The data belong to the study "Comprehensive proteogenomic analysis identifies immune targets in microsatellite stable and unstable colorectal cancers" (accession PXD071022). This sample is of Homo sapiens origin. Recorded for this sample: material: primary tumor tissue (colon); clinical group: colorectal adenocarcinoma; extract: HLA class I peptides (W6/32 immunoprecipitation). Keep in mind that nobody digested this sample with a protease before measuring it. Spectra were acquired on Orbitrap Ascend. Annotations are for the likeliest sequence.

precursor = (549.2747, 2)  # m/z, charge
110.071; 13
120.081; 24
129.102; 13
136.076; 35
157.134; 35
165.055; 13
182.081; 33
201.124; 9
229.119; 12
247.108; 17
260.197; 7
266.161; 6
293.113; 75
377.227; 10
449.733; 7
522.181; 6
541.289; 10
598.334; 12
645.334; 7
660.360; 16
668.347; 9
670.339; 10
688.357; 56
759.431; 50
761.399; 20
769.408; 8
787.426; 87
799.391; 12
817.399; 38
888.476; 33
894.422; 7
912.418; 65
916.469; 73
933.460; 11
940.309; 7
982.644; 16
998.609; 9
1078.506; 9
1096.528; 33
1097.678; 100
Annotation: 787.426 = b7; 293.113 = y2-H2O; 916.469 = b8; 688.357 = b6; 759.431 = a7; 136.076 = imm Y; 182.081 = y1; 888.476 = a8; 120.081 = imm F; 660.360 = a6; 110.071 = imm H; 229.119 = int. VE; 541.289 = b5; 201.124 = int. VE-CO; 769.408 = b7-H2O; 449.733 = b8-H2O^2; 266.161 = b2
Candidate sequences: {"HKGFAFVEY": "almost certain, 99%"}
Calculated mass: 1096.5342 Da | Precursor error: +0.6 ppm | Explained intensity: 54% | Cleavages seen: 5 of 8 | Protein match: Poly(U)-binding-splicing factor PUF60 (PUF60, Q9UHX1) | Protein positions: 169-177 | Organism: Homo sapiens | Observed mass: 1096.535 Da | Residues the ladder does not order: H1-K2, G3-A5